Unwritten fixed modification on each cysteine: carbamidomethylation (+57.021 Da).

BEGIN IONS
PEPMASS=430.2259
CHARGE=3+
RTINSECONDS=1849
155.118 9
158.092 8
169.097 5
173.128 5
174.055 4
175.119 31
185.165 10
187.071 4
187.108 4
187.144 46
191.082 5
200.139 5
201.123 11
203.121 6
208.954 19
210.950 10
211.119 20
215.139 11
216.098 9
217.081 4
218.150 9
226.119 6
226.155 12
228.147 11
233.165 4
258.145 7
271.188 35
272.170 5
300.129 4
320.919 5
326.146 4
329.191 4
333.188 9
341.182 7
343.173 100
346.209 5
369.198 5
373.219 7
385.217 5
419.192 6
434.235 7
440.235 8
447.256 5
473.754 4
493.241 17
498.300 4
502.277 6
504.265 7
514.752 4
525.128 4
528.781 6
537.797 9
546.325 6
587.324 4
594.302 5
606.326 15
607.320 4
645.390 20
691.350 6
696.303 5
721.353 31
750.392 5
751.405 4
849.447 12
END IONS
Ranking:
1. ARDPKDIGW(+31.99)AK: probable, 90%
Mods: dioxidation on W9 | Chemical formula: C56H89N17O18 | Calculated mass: 1287.6571 Da | Matched intensity: 37% | Precursor neutral mass: 1287.656 Da | Order not shown by the fragments: A1-R2, G8-W9, A10-K11
Fragment assignments: 343.173 [b3+] | 721.353 [y6+] | 211.119 [b2-NH3+] | 493.241 [y4+] | 606.326 [y5+] | 849.447 [y7+] | 201.123 [y2-NH3+] | 228.147 [b2+] | 218.150 [y2+] | 341.182 [int(DPK)] | 419.192 [y3-NH3+] | 200.139 [y2-H2O+] | 473.754 [y8++] | 326.146 [b3-NH3+]

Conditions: The enzyme used for digestion was trypsin. Note that the instrument was Q Exactive.